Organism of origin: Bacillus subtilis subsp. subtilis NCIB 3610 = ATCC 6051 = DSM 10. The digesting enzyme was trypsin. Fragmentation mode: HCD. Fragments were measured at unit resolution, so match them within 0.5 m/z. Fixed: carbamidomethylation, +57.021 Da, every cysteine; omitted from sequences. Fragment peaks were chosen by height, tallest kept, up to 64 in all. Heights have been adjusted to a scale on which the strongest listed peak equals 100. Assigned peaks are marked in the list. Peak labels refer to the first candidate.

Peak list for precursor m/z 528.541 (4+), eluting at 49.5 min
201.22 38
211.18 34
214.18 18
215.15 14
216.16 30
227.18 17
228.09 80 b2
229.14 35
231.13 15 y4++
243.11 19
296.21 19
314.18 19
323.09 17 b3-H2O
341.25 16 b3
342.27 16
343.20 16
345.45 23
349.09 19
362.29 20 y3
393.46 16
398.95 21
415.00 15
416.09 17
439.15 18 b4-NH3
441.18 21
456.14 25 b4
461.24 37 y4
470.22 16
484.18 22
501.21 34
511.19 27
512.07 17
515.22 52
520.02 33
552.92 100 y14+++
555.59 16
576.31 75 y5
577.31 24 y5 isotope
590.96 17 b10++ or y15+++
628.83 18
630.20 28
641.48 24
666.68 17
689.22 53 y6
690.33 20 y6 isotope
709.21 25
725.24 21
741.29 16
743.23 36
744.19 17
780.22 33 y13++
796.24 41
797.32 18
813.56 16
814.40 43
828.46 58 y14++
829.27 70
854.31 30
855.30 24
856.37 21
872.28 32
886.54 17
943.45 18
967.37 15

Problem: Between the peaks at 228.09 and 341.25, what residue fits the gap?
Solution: Observed 113.16, residue mass 113.08, matched to leucine or isoleucine (L/I).

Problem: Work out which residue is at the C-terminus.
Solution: Lysine, written K.

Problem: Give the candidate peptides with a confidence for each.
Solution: LNLDPPKTWDELIDVSKK
Match probability: 0.99

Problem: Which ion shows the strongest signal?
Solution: Peak m/z 552.92 -> y14+++: the last 14 residues (PPKTWDELIDVSKK), charge 3+.

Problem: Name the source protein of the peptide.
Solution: Uncharacterized ABC transporter extracellular-binding protein YurO (yurO, O32156), residues 162 to 179.